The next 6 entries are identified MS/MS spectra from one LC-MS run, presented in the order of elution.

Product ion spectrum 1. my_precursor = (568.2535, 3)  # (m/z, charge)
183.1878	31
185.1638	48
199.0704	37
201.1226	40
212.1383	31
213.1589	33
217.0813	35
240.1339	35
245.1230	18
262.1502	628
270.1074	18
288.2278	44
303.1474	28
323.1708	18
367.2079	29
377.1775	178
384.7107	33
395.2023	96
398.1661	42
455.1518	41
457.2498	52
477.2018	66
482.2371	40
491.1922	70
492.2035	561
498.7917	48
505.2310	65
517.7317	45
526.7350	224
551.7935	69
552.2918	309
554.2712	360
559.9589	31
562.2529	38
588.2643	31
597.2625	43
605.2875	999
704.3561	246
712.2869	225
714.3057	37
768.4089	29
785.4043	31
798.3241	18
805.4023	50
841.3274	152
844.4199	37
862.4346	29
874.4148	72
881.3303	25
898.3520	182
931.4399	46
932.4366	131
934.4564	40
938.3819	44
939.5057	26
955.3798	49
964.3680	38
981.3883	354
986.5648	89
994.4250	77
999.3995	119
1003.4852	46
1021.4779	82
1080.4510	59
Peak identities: 262.1502 = y2; 377.1775 = y3; 492.2035 = y4; 605.2875 = y5; 303.1474 = y5++; 704.3561 = y6; 805.4023 = y7; 395.2023 = b3; 482.2371 = b4; 597.2625 = b5; 712.2869 = b6; 841.3274 = b7; 898.3520 = b8; 999.3995 = b9; 245.1230 = y2-NH3; 588.2643 = y5-NH3; 844.4199 = y8-H2O; 714.3057 = y13-H2O++; 240.1339 = b2-H2O; 981.3883 = b9-H2O; 1080.4510 = b10-H2O; 367.2079 = a3; 562.2529 = prec-H2O+++; 185.1638 = int. VL-CO; 201.1226 = int. TV; 213.1589 = int. VL; 455.1518 = int. HSDD
Proposed peptide: (carb)-TLHSDDEGTVLDDSR [almost certain, 99%]

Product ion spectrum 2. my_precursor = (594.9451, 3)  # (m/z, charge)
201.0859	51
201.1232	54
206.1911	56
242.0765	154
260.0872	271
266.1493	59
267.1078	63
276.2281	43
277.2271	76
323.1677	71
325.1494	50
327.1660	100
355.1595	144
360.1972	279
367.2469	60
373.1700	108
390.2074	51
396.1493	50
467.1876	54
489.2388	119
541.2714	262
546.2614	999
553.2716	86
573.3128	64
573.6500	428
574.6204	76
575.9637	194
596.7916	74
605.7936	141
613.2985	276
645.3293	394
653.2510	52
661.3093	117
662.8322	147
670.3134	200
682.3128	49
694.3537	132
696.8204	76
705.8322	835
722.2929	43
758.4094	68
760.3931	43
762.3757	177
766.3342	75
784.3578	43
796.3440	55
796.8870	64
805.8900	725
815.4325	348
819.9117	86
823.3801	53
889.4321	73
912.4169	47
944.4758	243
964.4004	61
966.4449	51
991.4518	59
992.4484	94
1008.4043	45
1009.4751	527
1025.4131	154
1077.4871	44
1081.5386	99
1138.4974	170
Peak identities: 360.1972 = y3; 489.2388 = y4; 546.2614 = y5; 645.3293 = y6; 323.1677 = y6++; 758.4094 = y7; 815.4325 = y8; 944.4758 = y9; 1081.5386 = y10; 541.2714 = y10++; 605.7936 = y11++; 670.3134 = y12++; 705.8322 = y13++; 762.3757 = y14++; 805.8900 = y15++; 260.0872 = b2; 373.1700 = b3; 1025.4131 = b9; 1138.4974 = b10; 596.7916 = y11-H2O++; 661.3093 = y12-H2O++; 696.8204 = y13-H2O++; 796.8870 = y15-H2O++; 242.0765 = b2-H2O; 355.1595 = b3-H2O; 796.3440 = b15-NH3++; 201.0859 = int. AE; 201.1232 = int. SL; 267.1078 = int. EH; 396.1493 = int. EEH; 467.1876 = int. AEEH
Proposed peptide: (carb)-ESLAEEHEGLVGEGQR [almost certain, 99%]

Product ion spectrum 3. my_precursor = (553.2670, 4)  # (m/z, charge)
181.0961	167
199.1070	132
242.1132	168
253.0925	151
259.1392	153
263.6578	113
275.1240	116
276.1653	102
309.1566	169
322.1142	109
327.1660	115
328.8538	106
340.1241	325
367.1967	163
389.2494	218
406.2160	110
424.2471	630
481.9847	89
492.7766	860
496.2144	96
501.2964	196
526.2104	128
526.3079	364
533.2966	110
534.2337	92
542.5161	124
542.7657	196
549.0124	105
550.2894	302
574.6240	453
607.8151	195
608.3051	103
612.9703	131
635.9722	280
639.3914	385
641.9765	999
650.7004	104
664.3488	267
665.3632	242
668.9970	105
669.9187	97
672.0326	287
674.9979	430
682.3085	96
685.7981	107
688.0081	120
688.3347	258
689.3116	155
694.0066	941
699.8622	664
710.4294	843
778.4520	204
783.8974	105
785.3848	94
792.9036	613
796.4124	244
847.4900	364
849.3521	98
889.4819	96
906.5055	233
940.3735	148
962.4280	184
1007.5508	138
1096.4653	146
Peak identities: 276.1653 = y2; 389.2494 = y3; 526.3079 = y4; 263.6578 = y4++; 639.3914 = y5; 710.4294 = y6; 847.4900 = y7; 424.2471 = y7++; 492.7766 = y8++; 328.8538 = y8+++; 550.2894 = y9++; 367.1967 = y9+++; 664.3488 = y11++; 699.8622 = y12++; 792.9036 = y13++; 574.6240 = y14+++; 612.9703 = y15+++; 641.9765 = y16+++; 674.9979 = y17+++; 694.0066 = y18+++; 783.8974 = y13-H2O++; 259.1392 = a3; 549.0124 = prec-NH3++++; 253.0925 = int. DH; 275.1240 = int. HH; 322.1142 = int. SDH-H2O; 340.1241 = int. SDH
Proposed peptide: (carb)-SGVSDHWALDDHHALHLTR [almost certain, 99%]

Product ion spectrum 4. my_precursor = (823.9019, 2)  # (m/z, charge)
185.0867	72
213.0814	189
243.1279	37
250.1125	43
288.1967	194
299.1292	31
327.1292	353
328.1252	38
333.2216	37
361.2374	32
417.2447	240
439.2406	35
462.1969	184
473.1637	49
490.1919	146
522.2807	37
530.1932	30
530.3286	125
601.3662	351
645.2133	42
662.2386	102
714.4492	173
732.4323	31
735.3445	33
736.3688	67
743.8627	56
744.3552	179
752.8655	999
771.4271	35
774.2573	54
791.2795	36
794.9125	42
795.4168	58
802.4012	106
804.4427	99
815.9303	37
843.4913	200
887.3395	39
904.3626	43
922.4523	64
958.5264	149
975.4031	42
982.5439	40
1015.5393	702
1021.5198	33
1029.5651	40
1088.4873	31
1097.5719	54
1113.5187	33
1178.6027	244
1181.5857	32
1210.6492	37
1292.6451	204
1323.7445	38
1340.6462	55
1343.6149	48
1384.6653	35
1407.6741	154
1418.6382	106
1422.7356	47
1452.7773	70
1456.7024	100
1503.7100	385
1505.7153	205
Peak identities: 417.2447 = y3; 530.3286 = y4; 601.3662 = y5; 714.4492 = y6; 843.4913 = y7; 958.5264 = y8; 1015.5393 = y9; 1178.6027 = y10; 1292.6451 = y11; 1407.6741 = y12; 752.8655 = y13++; 743.8627 = y13-H2O++; 744.3552 = y13-NH3++; 327.1292 = int. PDN; 490.1919 = int. PDNY; 662.2386 = int. PDNYGD
Proposed peptide: (carb)-VPDNYGDEIAIELR [almost certain, 99%]

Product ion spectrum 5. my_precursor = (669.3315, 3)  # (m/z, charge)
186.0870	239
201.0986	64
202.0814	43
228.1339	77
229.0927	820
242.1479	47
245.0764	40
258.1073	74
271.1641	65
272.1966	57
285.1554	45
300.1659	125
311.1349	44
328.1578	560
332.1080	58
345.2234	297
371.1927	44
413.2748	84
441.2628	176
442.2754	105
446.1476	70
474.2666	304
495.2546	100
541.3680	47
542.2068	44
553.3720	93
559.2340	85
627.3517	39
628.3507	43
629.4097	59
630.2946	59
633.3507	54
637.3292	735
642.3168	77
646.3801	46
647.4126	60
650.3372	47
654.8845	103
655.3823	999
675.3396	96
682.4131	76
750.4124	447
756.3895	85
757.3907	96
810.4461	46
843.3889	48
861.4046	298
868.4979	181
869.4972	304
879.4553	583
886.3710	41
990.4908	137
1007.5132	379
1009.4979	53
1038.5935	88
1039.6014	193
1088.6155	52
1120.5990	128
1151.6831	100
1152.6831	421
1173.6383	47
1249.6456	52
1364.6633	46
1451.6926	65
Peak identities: 345.2234 = y3; 474.2666 = y4; 637.3292 = y5; 750.4124 = y6; 879.4553 = y7; 1007.5132 = y8; 1120.5990 = y9; 1249.6456 = y10; 1364.6633 = y11; 1451.6926 = y12; 229.0927 = b2; 328.1578 = b3; 642.3168 = b6; 990.4908 = y8-NH3; 495.2546 = y8-H2O++; 311.1349 = b3-NH3; 201.0986 = a2; 300.1659 = a3; 202.0814 = int. NS; 228.1339 = int. QV; 242.1479 = int. LQ; 245.0764 = int. DE; 258.1073 = int. QE; 332.1080 = int. SDE; 371.1927 = int. ELQ; 446.1476 = int. NSDE
Proposed peptide: (carb)-GQVLNSDELQELYEGLR [almost certain, 99%]

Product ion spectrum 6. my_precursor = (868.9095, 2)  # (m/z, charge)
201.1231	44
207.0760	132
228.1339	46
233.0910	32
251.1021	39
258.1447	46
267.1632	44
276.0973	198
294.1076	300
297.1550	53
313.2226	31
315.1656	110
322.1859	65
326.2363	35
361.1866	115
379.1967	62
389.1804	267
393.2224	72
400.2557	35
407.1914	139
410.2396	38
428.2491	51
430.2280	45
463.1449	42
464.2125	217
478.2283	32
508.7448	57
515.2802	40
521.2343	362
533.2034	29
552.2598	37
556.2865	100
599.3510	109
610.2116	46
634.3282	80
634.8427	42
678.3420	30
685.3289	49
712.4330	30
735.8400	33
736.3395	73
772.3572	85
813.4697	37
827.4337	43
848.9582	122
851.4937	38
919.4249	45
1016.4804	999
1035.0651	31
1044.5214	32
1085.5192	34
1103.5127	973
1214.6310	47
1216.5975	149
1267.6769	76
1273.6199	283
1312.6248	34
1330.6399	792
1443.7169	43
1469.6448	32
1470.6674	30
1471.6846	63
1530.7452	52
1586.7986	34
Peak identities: 322.1859 = y2; 393.2224 = y3; 556.2865 = y4; 685.3289 = y5; 772.3572 = y6; 919.4249 = y7; 1016.4804 = y8; 508.7448 = y8++; 1103.5127 = y9; 552.2598 = y9++; 1216.5975 = y10; 1273.6199 = y11; 1330.6399 = y12; 1443.7169 = y13; 1530.7452 = y14; 207.0760 = b1; 294.1076 = b2; 407.1914 = b3; 464.2125 = b4; 521.2343 = b5; 1312.6248 = y12-H2O; 276.0973 = b2-H2O; 389.1804 = b3-H2O; 379.1967 = a3; 201.1231 = int. SI; 228.1339 = int. IGG; 258.1447 = int. SIG; 315.1656 = int. SIGG
Proposed peptide: (carb)-YSIGGLSPFSEYAFR [highly likely, 90%]

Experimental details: Sample: Homo sapiens. For digestion, trypsin was used. The experiment used HCD for fragmentation.